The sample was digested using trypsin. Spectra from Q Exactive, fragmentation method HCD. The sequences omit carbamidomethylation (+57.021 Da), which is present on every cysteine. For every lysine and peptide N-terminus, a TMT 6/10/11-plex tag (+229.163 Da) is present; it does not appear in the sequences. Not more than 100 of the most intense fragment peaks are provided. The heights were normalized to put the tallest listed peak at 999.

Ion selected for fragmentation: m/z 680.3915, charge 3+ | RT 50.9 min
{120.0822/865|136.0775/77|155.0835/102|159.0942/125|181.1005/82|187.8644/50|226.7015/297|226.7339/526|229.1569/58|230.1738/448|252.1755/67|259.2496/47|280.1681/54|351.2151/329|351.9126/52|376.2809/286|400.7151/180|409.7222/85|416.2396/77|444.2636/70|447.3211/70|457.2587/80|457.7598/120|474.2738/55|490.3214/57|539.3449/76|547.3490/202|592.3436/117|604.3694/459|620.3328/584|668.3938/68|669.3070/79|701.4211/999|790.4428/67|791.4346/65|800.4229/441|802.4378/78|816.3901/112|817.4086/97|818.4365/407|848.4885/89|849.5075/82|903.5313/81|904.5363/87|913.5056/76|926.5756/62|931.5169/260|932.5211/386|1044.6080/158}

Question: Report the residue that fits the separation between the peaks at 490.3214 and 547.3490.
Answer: Delta = 57.0276; match: glycine (G) (residue mass 57.0215).

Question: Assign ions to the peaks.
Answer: 376.2809 [y1+ +K], 490.3214 [y2+ +N], 547.3490 [y3+ +G], 604.3694 [y4+ +G], 701.4211 [y5+ +P], 351.2151 [y5++], 848.4885 [y6+ +F], 416.2396 [b2+ +AD], 620.3328 [b4+ +GF], 818.4365 [b6+ +PT], 931.5169 [b7+ +I], 1044.6080 [b8+ +L], 800.4229 [b6-H2O+], 913.5056 [b7-H2O+], 592.3436 [a4+], 790.4428 [a6+], 903.5313 [a7+], 155.0835 [int. PG], 120.0822 [imm(F)], 230.1738 [whole tag], 791.4346 [a6+ iso1], 904.5363 [a7+ iso1]

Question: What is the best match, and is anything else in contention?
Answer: {"ADGFPTILFFPGGNK": "secure"}

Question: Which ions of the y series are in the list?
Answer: y1, y2, y3, y4, y5 and y6.

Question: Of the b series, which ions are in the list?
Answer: b2, b4, b6, b7 and b8.